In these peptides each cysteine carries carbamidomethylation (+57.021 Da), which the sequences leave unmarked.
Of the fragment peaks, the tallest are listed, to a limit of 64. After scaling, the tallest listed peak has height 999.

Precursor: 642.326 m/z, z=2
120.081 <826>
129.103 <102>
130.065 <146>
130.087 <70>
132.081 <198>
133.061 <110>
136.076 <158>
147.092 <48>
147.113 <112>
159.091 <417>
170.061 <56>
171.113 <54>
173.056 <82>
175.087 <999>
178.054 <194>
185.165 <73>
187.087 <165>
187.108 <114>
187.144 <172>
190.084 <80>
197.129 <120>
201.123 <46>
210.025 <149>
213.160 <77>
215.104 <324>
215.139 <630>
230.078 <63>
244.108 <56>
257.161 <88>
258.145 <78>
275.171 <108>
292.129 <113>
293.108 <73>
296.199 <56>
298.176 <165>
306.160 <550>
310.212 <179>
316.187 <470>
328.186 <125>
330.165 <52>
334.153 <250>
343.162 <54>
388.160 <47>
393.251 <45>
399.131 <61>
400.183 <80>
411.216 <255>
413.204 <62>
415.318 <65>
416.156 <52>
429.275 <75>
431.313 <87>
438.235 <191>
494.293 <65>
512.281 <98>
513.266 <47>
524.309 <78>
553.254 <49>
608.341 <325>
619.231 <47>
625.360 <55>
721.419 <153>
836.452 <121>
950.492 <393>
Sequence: FWNDIGLYQK
Chance of being right: 99%
Competing matches: none found
Modified residues: none
Calculated mass: 1282.6346 Da
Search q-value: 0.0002
Measured neutral mass: 1282.637 Da
Peaks accounted for: 120.08 -> F immonium | 129.10 -> y(1)-18 | 130.09 -> y(1)-17 | 136.08 -> Y immonium | 147.11 -> y(1) | 159.09 -> W immonium | 257.16 -> y(2)-18 | 258.15 -> y(2)-17 | 275.17 -> y(2) | 306.16 -> a(2) | 334.15 -> b(2) | 343.16 -> internal NDI | 400.18 -> internal NDIG | 416.16 -> internal WND | 438.24 -> y(3) | 608.34 -> y(5) | 721.42 -> y(6) | 836.45 -> y(7) | 950.49 -> y(8)

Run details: Digestion of the proteins employed trypsin. Mass spectrometer used: Orbitrap Fusion. Peaks come from MaxQuant's processed lists, in which most multiply charged fragments are given as 1+.